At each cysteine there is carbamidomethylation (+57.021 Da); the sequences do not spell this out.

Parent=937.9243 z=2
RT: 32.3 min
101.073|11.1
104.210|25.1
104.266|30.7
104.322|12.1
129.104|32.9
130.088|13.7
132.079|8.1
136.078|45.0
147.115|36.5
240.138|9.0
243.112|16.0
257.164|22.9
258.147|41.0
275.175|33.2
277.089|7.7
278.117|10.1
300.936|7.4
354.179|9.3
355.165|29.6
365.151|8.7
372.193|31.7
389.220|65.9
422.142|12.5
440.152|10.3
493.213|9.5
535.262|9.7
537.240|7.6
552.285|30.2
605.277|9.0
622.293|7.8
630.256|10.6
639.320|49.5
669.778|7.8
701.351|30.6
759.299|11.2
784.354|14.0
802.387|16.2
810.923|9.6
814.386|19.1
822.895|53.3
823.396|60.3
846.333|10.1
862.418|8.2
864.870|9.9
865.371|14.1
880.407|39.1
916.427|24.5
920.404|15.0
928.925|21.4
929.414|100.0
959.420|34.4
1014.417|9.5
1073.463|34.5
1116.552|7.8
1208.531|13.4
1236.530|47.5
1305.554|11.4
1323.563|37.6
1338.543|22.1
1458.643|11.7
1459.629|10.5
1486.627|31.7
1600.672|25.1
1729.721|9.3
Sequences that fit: {"DDQDRESINYSYNQK": "99%"}
PTMs: none
Precursor mass error: +14.0 ppm
Share of listed intensity explained: 80%
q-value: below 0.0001
Neutral mass: 1873.834 Da
Fragment annotation:
immonium Q 101.073
y1-18 129.104
y1-17 130.088
immonium Y 136.078
y1 147.115
internal NQ 243.112
y2-18 257.164
y2-17 258.147
y2 275.175
internal NY 278.117
internal NYS 365.151
y3-17 372.193
y3 389.220
internal SYNQ 493.213
y4-17 535.262
b9^2+ 537.240
y4 552.285
y5-17 622.293
b5 630.256
y5 639.320
y11^2+ 701.351
b6 759.299
y6 802.387
y13-17^2+ 814.386
y13^2+ 822.895
y13^2+ isotope 823.396
b7 846.333
b14^2+ 864.870
b14^2+ isotope 865.371
y14^2+ 880.407
y7 916.427
precursor-18^2+ 928.925
precursor-17^2+ 929.414
b8 959.420
b9 1073.463
y9 1116.552
a10 1208.531
b10 1236.530
b11-18 1305.554
b11 1323.563
b12 1486.627
b13 1600.672

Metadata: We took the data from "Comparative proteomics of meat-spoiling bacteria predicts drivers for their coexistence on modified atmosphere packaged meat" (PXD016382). Five meat-spoiling bacteria (Brochothrix thermosphacta and four lactic acid bacteria of the genera Carnobacterium and Leuconostoc) were grown in a meat simulation medium under constant aeration with air, 100% N2, 30% CO2/70% O2 or 30% CO2/70% N2. The study asks how oxygen and carbon dioxide reshape each species' proteome, using label-free quantitative proteomics of exponential-phase cells from triplicate cultures. Sample details: material: bacterial cells; medium: meat simulation medium; time: exponential growth phase. The digest was prepared with trypsin. Recorded with HCD fragmentation (instrument: Q Exactive HF-X).